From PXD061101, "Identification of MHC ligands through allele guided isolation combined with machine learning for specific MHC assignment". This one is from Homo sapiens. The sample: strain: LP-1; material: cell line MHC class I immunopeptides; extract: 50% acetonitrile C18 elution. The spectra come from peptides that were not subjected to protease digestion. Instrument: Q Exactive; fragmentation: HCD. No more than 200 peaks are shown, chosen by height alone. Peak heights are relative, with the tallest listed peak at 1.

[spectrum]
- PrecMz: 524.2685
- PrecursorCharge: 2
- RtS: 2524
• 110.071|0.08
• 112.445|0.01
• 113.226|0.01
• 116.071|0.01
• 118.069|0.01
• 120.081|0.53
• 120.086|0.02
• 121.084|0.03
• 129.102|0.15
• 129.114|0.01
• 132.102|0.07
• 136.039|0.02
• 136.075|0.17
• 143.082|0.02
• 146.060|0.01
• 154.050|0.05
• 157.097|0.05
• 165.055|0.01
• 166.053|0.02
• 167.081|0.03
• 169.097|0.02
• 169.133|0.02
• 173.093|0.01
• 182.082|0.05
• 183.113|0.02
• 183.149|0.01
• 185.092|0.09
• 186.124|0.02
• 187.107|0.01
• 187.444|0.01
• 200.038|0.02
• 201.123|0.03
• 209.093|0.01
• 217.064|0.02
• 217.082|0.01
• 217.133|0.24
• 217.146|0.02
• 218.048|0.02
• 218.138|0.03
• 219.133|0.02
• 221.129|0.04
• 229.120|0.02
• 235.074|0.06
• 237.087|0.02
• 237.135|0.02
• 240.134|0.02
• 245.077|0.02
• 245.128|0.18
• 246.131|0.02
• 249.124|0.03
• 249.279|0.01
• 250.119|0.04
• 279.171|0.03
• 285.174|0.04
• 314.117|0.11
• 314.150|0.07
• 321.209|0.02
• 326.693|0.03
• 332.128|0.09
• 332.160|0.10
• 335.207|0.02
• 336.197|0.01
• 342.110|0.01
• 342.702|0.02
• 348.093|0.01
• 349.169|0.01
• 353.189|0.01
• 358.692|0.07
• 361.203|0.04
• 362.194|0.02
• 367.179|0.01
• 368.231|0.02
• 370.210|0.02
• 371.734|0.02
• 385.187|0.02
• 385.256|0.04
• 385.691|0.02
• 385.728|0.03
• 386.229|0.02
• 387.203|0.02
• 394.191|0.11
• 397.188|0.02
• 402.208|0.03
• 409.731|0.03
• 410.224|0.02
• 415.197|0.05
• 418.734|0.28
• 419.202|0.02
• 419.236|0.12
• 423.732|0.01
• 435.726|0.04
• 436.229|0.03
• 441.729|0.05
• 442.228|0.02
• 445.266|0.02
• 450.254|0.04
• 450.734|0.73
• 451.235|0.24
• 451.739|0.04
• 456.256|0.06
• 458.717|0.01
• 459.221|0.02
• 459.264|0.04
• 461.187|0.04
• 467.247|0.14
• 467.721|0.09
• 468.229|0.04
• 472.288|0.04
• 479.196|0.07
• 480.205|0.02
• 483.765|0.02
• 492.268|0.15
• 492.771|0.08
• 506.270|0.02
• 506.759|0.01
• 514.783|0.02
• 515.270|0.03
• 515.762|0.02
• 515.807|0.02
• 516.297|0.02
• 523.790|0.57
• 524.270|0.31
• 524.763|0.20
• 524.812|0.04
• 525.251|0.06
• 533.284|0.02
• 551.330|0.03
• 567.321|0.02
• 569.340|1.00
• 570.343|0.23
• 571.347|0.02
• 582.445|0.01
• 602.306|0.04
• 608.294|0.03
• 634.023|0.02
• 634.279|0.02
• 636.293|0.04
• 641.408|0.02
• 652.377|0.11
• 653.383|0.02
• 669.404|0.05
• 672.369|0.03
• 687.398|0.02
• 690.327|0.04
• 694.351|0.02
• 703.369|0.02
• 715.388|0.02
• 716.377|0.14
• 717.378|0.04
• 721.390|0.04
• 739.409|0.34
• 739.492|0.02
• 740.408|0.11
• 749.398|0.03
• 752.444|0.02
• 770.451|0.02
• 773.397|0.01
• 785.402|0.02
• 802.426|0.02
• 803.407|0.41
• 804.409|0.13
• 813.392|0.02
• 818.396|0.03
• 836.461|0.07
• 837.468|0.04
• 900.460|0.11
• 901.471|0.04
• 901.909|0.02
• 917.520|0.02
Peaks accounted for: 132.102 -> y1, 385.256 -> y3, 472.288 -> y4, 569.340 -> y5, 285.174 -> y5++, 716.377 -> y6, 358.692 -> y6++, 803.407 -> y7, 402.208 -> y7++, 900.460 -> y8, 450.734 -> y8++, 245.128 -> b2, 332.160 -> b3, 479.196 -> b4, 458.717 -> b8++, 368.231 -> y3-NH3, 551.330 -> y5-H2O, 652.377 -> y6-CH4SO, 326.693 -> y6-CH4SO++, 739.409 -> y7-CH4SO, 785.402 -> y7-H2O, 370.210 -> y7-CH4SO++, 836.461 -> y8-CH4SO, 418.734 -> y8-CH4SO++, 441.729 -> y8-H2O++, 314.150 -> b3-H2O, 415.197 -> b4-CH4SO, 461.187 -> b4-H2O, 217.133 -> a2, 492.268 -> p-CH4SO++, 524.270 -> p++, 157.097 -> int PS-CO, 167.081 -> int PS-H2O, 185.092 -> int PS, 217.064 -> int SM(ox)-H2O, 235.074 -> int SM(ox), 314.117 -> int PSM(ox)-H2O, 332.128 -> int PSM(ox), 120.081 -> imm F, 129.114 -> imm R, 121.084 -> imm F iso1, 218.138 -> a2 iso1, 246.131 -> b2 iso1, 419.236 -> y8-CH4SO++ iso1, 442.228 -> y8-H2O++ iso1, 451.235 -> y8++ iso1, 451.739 -> y8++ iso2, 492.771 -> p-CH4SO++ iso1, 570.343 -> y5 iso1, 571.347 -> y5 iso2, 653.383 -> y6-CH4SO iso1, 717.378 -> y6 iso1, 740.408 -> y7-CH4SO iso1, 804.409 -> y7 iso1, 837.468 -> y8-CH4SO iso1, 901.471 -> y8 iso1
Best candidate: FPSM(ox)PSPRL - high, 99%
Theoretical neutral mass: 1046.5219 Da | Mass error: +0.5 ppm | Bond coverage: 7 of 8 | Protein: Max-interacting protein 1 (MXI1, P50539) | Residues: 34-42 | Protein's organism: Homo sapiens | Residues the ladder does not order: P7-R8